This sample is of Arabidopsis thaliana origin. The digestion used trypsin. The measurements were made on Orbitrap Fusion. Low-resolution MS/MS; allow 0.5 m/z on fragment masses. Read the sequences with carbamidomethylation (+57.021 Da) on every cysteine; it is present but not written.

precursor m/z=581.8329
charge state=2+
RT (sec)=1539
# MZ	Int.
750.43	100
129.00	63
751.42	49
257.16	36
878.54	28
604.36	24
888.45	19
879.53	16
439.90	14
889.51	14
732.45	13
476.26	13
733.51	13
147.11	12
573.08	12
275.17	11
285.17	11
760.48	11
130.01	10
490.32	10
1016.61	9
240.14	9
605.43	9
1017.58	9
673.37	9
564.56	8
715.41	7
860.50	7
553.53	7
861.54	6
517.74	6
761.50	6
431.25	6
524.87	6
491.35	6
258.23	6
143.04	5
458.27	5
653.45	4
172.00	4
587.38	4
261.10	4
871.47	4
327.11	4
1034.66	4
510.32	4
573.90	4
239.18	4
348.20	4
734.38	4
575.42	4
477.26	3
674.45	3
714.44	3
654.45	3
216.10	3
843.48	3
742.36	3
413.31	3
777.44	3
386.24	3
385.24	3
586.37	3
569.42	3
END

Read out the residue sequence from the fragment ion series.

Converting the precursor at m/z 581.8329 (2+) to neutral mass gives 1161.651 Da.

For the y series, read from the C-terminus and start from water plus a proton (19.018):
y1 147.11: +128.09 = K/Q
y2 275.17: +128.06 = K/Q
y4 490.32: +215.15 = a gap that fits K/Q + S, or N + T (order open)
y5 653.45: +163.13 = Y
y6 750.43: +96.98 = P
y7 878.54: +128.11 = K/Q
From the last y ion to the intact peptide (MH+): 284.12 = a gap that fits F + H, or H + M(+15.99), or K/Q + R (order open)

b series, read from the N-terminus, beginning at a proton (1.007):
b? 172.00: +170.99 = a gap that fits G + N (order open)
b? 285.17: +113.17 = L/I
b? 413.31: +128.14 = K/Q
b? 510.32: +97.01 = P
b? 673.37: +163.05 = Y
b? 760.48: +87.11 = S
b? 888.45: +127.97 = K/Q
b? 1016.61: +128.16 = K/Q
End of the b ladder to MH+ - H2O: 128.04 = K/Q

Partial sequence: [170.99]L(K/Q)PYS(K/Q)(K/Q)(K/Q). Any L could be I.

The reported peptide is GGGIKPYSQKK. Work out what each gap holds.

The gap of 170.99 is GGG, calculated 171.064.
The whole peptide comes to 1161.651 Da, against 1161.651 measured.

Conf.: 0.99
Labelled peaks: 129.00 y1-H2O+, 147.11 y1+, 172.00 b3+, 257.16 a4+ or y2-H2O+, 275.17 y2+, 285.17 b4+, 386.24 y3-NH3+, 413.31 b5+, 439.90 y7++, 490.32 y4+, 510.32 b6+, 524.87 y9++, 553.53 y10++, 573.08 prec-H2O++, 653.45 y5+, 673.37 b7+, 674.45 b7+ M+1, 732.45 y6-H2O+ or a8+, 742.36 b8-H2O+, 750.43 y6+, 751.42 y6+ M+1, 760.48 b8+, 761.50 b8+ M+1, 871.47 b9-NH3+, 878.54 y7+, 879.53 y7+ M+1, 888.45 b9+, 1016.61 b10+